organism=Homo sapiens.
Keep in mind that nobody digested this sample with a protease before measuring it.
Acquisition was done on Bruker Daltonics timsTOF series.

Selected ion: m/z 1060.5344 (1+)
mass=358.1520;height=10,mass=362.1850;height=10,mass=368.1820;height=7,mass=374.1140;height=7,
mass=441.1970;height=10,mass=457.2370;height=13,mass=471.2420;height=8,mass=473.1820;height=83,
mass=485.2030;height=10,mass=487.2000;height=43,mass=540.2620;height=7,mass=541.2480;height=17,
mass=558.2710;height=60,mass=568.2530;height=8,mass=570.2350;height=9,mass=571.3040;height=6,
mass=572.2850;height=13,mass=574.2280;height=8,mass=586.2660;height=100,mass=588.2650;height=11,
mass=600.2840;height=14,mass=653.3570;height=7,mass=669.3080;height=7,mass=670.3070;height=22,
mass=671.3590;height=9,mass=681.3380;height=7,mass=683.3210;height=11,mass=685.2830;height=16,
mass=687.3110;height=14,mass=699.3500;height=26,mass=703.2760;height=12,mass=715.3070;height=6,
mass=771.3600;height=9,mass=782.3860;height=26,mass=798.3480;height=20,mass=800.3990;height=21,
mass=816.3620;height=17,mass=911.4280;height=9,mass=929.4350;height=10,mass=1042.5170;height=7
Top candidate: VEEDIITEL (prob. 95%)
Explained intensity: 63%
Backbone bonds with an ion: 6 of 8
Species: Homo sapiens
Residues whose order the peaks leave open: V1-E3
Identified fragments:
mass=358.1520;height=10 (b3+),mass=362.1850;height=10 (y3+),mass=368.1820;height=7 (?),mass=374.1140;height=7 (internal EED),
mass=441.1970;height=10 (?),mass=457.2370;height=13 (?),mass=471.2420;height=8 (internal EDII),mass=473.1820;height=83 (b4+),
mass=485.2030;height=10 (?),mass=487.2000;height=43 (internal EEDI),mass=540.2620;height=7 (?),mass=541.2480;height=17 (?),
mass=558.2710;height=60 (a5+),mass=568.2530;height=8 (b5-H2O+),mass=570.2350;height=9 (?),mass=571.3040;height=6 (?),
mass=572.2850;height=13 (?),mass=574.2280;height=8 (?),mass=586.2660;height=100 (b5+),mass=588.2650;height=11 (?),
mass=600.2840;height=14 (?),mass=653.3570;height=7 (?),mass=669.3080;height=7 (?),mass=670.3070;height=22 (?),
mass=671.3590;height=9 (a6+),mass=681.3380;height=7 (b6-H2O+),mass=683.3210;height=11 (?),mass=685.2830;height=16 (?),
mass=687.3110;height=14 (?),mass=699.3500;height=26 (b6+),mass=703.2760;height=12 (?),mass=715.3070;height=6 (?),
mass=771.3600;height=9 (?),mass=782.3860;height=26 (b7-H2O+),mass=798.3480;height=20 (?),mass=800.3990;height=21 (b7+),
mass=816.3620;height=17 (?),mass=911.4280;height=9 (b8-H2O+),mass=929.4350;height=10 (b8+),mass=1042.5170;height=7 (prec-H2O+)